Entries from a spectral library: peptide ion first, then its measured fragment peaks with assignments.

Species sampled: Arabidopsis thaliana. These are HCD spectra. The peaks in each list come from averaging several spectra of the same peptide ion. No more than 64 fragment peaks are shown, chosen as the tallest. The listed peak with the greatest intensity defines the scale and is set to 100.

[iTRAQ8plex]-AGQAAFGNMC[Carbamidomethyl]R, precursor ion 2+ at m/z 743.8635
106.659 (17)
106.691 (11)
109.462 (18)
109.472 (18)
133.043 (23) immonium C(cam)
139.087 (12)
141.093 (14)
141.103 (11)
141.431 (15)
141.458 (10)
145.102 (19)
147.109 (10)
149.115 (10)
158.092 (30) y1-NH3
159.104 (17)
161.111 (11)
163.097 (13)
163.111 (16)
171.059 (15)
175.118 (100) y1
184.695 (10)
184.728 (22)
184.764 (10)
201.184 (76)
203.183 (37)
205.189 (27)
219.195 (13)
225.665 (10)
251.433 (11)
257.123 (26) GQA internal
283.141 (11)
303.108 (11) GNM internal
304.225 (20)
316.685 (13)
318.122 (49) y2-NH3
319.142 (19) y5 2+
328.160 (17) GQAA internal
335.151 (12) y2
338.146 (10)
343.142 (11)
348.252 (10) a1
361.966 (11)
362.065 (41)
362.161 (15)
376.246 (77) b1
414.180 (15)
433.273 (12) b2
466.188 (12) y3
487.299 (37)
533.325 (12) a3
561.322 (23) b3
563.205 (15) y4-NH3
565.728 (19)
632.362 (32) b4
637.245 (15) y5
703.401 (20) b5
784.326 (23) y6
855.358 (23) y7
926.385 (13) y8
927.369 (10)
1111.483 (27) y10
1112.466 (11)
1181.525 (10)
1182.507 (53)
Reliability: very strong, 99%

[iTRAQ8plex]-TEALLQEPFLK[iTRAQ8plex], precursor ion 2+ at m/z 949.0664
98.234 (11)
106.618 (17)
106.650 (13)
106.682 (17)
109.086 (12)
109.186 (14)
109.433 (12)
109.450 (34)
109.467 (38)
109.484 (21)
109.583 (12)
129.732 (11)
141.094 (18)
142.443 (15)
142.465 (32)
142.488 (19)
142.516 (10)
143.106 (13)
145.099 (19)
166.642 (15)
167.333 (11)
170.995 (13)
171.029 (27)
171.063 (14)
175.050 (11)
175.117 (13)
186.040 (15)
186.077 (37)
186.113 (29)
201.184 (47)
203.183 (29)
205.189 (28)
219.194 (22)
221.192 (13)
253.273 (24)
302.134 (14)
319.653 (15)
364.611 (18)
364.711 (69)
364.810 (31)
388.247 (23)
406.257 (18) b1
414.157 (11)
433.265 (48)
451.312 (34) y1
455.819 (11)
535.299 (62) b2
546.365 (12)
547.799 (11)
569.862 (36)
606.336 (100) b3
624.612 (12)
645.342 (15)
685.615 (13)
719.419 (61) b4
808.519 (19) y4
832.500 (15) b5
912.174 (12)
914.747 (11)
1013.971 (10)
1073.351 (11)
1079.253 (11)
1118.660 (11)
1181.099 (13)
Reliability: very strong, 99%

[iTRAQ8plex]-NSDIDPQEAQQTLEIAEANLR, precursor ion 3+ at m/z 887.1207
101.071 (24) immonium Q
129.066 (14)
155.081 (11)
158.092 (14) y1-NH3
173.092 (11) EA-CO internal
175.119 (41) y1
183.076 (17) EA-H2O internal
185.092 (12) DP-CO internal
186.087 (12) AN internal
187.144 (18) TL-CO internal
198.124 (11) PQ-CO internal
200.103 (13) AQ internal
200.139 (11)
201.087 (23) EA internal
201.184 (15)
212.102 (17) QT-H2O internal
213.087 (14) DP internal
215.139 (24) TL internal
219.195 (9)
226.118 (59) PQ internal
230.113 (13) QT internal
240.098 (19) QE-H2O internal
243.134 (21) LE internal
258.109 (12) QE internal
271.176 (14) y2-NH3
288.203 (12) y2
311.135 (10)
314.170 (10) EIA internal
323.135 (14)
338.134 (10)
341.145 (16) DPQ internal
344.181 (9) TLE internal
355.161 (30) PQE internal
385.220 (11) y3-NH3
419.253 (36) b1
473.282 (33) y4
506.284 (11) b2
602.333 (10) y5
621.311 (85) b3
673.363 (26) y6
734.395 (21) b4
786.446 (20) y7
849.422 (100) b5
915.488 (16) y8
Reliability: very strong, 99%